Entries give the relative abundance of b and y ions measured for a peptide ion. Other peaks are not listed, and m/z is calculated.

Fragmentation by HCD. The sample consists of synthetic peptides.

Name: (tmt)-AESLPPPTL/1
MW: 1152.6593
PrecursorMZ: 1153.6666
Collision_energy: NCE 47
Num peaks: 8
132.102 2 y1
233.150 18 y2
301.207 47 b1
330.202 31 y3
427.255 31 y4
430.250 100 b2
517.282 42 b3
630.366 1 b4

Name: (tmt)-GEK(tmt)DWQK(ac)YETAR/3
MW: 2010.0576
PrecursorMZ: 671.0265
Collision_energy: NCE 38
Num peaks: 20
175.119 39 y1
246.156 6 y2
287.192 4 b1
347.204 20 y3
387.250 4 b3²⁺
416.234 4 b2
444.763 100 b4²⁺
476.246 8 y4
537.803 10 b5²⁺
601.832 22 b6²⁺
639.310 15 y5
686.885 36 b7²⁺
768.417 14 b8²⁺
798.423 4 y10²⁺
809.415 18 y6
832.938 20 b9²⁺
888.519 6 b4
918.980 19 b11²⁺
937.474 10 y7
1123.553 36 y8

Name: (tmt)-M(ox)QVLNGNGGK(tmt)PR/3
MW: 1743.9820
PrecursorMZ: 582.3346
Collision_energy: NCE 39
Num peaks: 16
175.119 100 y1
272.172 50 y2
372.240 22 y5²⁺
457.772 26 y7²⁺
505.264 33 b2
514.794 24 y8²⁺
571.336 35 y9²⁺
604.333 31 b3
620.870 24 y10²⁺
684.899 59 y11²⁺
717.417 20 b4
743.473 20 y5
857.515 13 y6
914.537 26 y7
1028.580 44 y8
1141.664 30 y9

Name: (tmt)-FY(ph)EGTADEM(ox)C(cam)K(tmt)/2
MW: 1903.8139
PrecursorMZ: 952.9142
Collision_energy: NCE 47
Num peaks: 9
376.276 69 y1
377.239 100 b1
536.306 34 y2
620.268 27 b2
749.311 21 b3
806.332 12 b4
907.380 4 b5
1093.444 22 b7
1222.487 4 b8

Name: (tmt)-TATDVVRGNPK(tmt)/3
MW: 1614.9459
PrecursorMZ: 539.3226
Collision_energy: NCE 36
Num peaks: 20
237.168 11 y2²⁺
331.218 7 b1
376.276 13 y1
400.751 3 y5²⁺
402.255 5 b2
450.285 3 y6²⁺
473.328 36 y2
486.787 9 b7²⁺
499.819 100 y7²⁺
503.303 3 b3
515.298 3 b8²⁺
557.333 3 y8²⁺
572.320 8 b9²⁺
587.371 3 y3
607.856 4 y9²⁺
618.330 69 b4
643.375 16 y10²⁺
644.393 21 y4
717.398 20 b5
816.466 6 b6

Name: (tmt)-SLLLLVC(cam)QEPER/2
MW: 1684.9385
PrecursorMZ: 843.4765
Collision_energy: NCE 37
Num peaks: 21
175.119 56 y1
304.162 2 y2
317.202 69 b1
401.214 91 y3
430.286 79 b2
530.257 9 y4
543.370 100 b3
656.454 100 b4
658.315 9 y5
769.539 80 b5
818.346 30 y6
868.607 44 b6
917.415 37 y7
1028.638 10 b7
1030.499 48 y8
1143.583 46 y9
1156.696 7 b8
1256.667 33 y10
1285.739 14 b9
1369.751 21 y11
1511.834 7 b11